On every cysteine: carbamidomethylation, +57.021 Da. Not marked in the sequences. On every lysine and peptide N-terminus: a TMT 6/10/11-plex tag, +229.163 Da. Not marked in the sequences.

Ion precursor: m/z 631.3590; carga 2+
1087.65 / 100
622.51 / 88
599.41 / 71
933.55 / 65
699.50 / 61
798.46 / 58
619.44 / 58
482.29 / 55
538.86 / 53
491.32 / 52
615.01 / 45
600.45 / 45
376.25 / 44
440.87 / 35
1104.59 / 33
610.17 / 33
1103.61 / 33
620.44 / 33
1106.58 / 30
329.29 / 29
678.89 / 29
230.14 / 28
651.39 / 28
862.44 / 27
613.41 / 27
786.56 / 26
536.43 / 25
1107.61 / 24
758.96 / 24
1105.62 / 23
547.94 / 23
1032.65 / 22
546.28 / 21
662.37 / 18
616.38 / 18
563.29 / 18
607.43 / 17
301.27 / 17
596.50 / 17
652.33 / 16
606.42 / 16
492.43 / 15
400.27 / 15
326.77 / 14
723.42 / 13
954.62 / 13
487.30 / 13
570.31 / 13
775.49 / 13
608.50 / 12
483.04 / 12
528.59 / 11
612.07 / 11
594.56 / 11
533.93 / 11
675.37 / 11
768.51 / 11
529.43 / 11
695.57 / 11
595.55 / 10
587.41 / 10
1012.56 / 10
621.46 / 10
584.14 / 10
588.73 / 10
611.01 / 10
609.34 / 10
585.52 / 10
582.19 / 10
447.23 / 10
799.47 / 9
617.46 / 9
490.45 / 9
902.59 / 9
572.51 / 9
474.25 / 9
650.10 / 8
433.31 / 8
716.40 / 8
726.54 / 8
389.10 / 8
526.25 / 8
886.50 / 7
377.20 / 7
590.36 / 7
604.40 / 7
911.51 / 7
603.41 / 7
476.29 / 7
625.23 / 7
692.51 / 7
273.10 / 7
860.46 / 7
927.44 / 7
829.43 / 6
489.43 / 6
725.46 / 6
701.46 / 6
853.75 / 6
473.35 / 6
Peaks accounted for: y3 476.29; y4 563.29; y5 662.37; y6 775.49; y7 862.44; y8 933.55; b1 329.29; b2 400.27; b3 487.30; b5 699.50; b6 786.56; b8 1087.65; y4-NH3 546.28; b6-H2O 768.51; b7-H2O 954.62; a1 301.27; prec-H2O++ 622.51
Best hit: VASLVSWDR 99%
Mods: only the fixed ones
Molecular formula: C54[13C]4H93N14[15N]O16
Monoisotopic mass: 1260.7029 Da
Explained intensity: 27%
Cleavages seen: 7 of 8
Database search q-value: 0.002
Protein: Fanconi-associated nuclease 1 (FAN1, Q9Y2M0)
Protein's organism: Homo sapiens
Measured neutral mass: 1260.703 Da
Order taken from the database: W7-D8

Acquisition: Biological source: Homo sapiens. Sample conditions: run type: fraction series; strain: Jurkat; material: cells; health: T-cell acute lymphoblastic leukemia cell line; time: 4 hours; tmt channels: vehicle (DMSO) x3, ALV1 1 µM, ALV2 1 µM; fraction: 8. Peptides were generated by digestion with trypsin. The instrument in this experiment was Orbitrap Fusion Lumos; ions were fragmented by CID. Expect fragment mass errors of up to 0.5 m/z.